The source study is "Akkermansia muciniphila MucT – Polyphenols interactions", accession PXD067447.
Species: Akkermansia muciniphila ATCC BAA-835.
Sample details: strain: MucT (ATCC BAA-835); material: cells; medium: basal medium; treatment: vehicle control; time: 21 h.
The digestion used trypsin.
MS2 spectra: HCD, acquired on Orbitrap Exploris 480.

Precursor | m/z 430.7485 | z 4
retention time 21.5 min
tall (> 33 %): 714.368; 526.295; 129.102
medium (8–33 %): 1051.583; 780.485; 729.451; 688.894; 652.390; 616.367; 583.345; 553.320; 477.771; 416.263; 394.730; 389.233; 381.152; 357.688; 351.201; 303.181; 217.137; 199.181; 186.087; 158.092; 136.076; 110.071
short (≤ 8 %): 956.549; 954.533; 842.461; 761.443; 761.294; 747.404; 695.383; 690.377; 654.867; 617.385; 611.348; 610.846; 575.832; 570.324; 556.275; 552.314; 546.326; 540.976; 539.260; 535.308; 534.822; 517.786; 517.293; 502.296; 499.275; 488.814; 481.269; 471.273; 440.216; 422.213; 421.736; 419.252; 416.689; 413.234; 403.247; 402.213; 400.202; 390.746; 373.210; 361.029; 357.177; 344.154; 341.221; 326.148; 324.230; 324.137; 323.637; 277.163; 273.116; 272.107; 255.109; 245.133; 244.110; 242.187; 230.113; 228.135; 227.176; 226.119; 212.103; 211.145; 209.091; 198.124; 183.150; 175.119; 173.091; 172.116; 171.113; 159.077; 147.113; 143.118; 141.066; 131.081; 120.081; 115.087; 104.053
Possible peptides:
* LLNASAVPC(+71.04)KVHLGAR (prob. 90%)
Chemical formula: C75H130N24O20S; Precursor error: +2.0 ppm; Matched intensity: 48%; Observed mass: 1718.965 Da; Stretches of unproven order: G14-A15
Fragment annotation: 110.071 Imm-H, 131.081 internal AS-CO, 141.066 internal AS-H2O, 143.118 internal AV-CO, 158.092 y1-NH3, 159.077 internal AS, 171.113 internal AV, 175.119 y1, 186.087 internal NA, 199.181 a2, 212.103 internal ASA-H2O, 227.176 b2, 228.135 internal LN, 230.113 internal ASA, 244.110 internal PC(+71.04)-CO, 272.107 internal PC(+71.04), 277.163 y5²⁺, 303.181 y3, 341.221 b3, 344.154 internal NASA, 351.201 y9³⁺, 390.746 y7²⁺, 400.202 internal PC(+71.04)K, 416.263 y4, 477.771 y8²⁺, 517.786 y9-NH3²⁺, 526.295 y9²⁺, 552.314 b6-H2O, 553.320 y5, 570.324 b6, 575.832 y10²⁺, 611.348 y11²⁺, 652.390 y6, 654.867 y12²⁺, 690.377 y13²⁺, 747.404 y14²⁺, 780.485 y7, 954.533 y8, 1051.583 y9